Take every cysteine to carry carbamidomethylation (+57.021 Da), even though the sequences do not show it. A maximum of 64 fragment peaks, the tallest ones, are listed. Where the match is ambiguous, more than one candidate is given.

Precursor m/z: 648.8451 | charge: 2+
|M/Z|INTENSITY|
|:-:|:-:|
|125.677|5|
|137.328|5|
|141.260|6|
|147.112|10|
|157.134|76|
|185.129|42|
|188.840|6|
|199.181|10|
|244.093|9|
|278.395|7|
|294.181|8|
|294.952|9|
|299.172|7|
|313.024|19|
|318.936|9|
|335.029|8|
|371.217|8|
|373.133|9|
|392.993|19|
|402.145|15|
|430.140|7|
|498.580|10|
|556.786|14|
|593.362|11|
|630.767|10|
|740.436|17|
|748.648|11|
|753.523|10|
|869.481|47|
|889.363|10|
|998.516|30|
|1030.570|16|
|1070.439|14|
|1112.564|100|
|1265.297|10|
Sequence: AINEEFVSIFK (confidence 99%)
Modifications: none
Chemical formula: C61H93N13O18
Theoretical neutral mass: 1295.6762 Da
Explained intensity: 63%
Bond coverage: 7 of 10
From protein: Conserved oligomeric Golgi complex subunit 6 (COG6, Q9Y2V7)
Position in protein: 85-95
Species: Homo sapiens
Observed mass: 1295.676 Da
Assignments: [(147.11, "y1"), (157.13, "a2"), (185.13, "b2"), (244.09, "int(NE)"), (294.18, "y2"), (299.17, "b3"), (373.13, "int(NEE)"), (556.79, "y9²⁺"), (593.36, "y5"), (740.44, "y6"), (869.48, "y7"), (998.52, "y8"), (1112.56, "y9")]

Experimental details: The biological source of the sample is Homo sapiens. Fragmentation was done with HCD.